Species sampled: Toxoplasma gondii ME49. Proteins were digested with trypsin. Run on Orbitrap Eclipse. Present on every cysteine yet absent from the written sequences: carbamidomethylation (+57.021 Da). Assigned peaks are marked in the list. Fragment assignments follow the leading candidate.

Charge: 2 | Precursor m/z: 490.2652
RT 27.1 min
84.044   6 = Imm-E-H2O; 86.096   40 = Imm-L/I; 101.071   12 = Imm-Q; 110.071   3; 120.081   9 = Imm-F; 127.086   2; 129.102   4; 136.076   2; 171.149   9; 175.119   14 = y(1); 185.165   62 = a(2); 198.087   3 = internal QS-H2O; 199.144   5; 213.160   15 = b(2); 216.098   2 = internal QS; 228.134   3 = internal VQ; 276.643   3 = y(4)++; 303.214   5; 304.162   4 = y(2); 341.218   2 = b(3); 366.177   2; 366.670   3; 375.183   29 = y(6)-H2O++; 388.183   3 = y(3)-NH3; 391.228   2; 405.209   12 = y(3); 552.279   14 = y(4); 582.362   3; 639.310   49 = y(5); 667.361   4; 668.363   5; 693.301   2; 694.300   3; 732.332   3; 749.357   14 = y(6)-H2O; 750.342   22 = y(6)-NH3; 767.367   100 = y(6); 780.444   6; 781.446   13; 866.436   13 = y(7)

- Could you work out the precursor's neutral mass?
  With 1.00728 as the proton mass, (m/z − 1.00728) × 2 = 978.516 Da.

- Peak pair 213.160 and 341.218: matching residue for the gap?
  The separation is 128.058, consistent with glutamine (Q) at residue mass 128.059.

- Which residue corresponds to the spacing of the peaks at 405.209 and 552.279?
  Observed 147.070, residue mass 147.068, matched to phenylalanine (F).

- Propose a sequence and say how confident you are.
  * LVQSFTER - high

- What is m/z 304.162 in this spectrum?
  The m/z 304.162 peak is y(2), meaning the last 2 residues (ER), charge 1+.

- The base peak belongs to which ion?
  m/z 767.367 = y(6); the last 6 residues (QSFTER), charge 1+.

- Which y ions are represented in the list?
  y1, y2, y3, y4, y5, y6 and y7.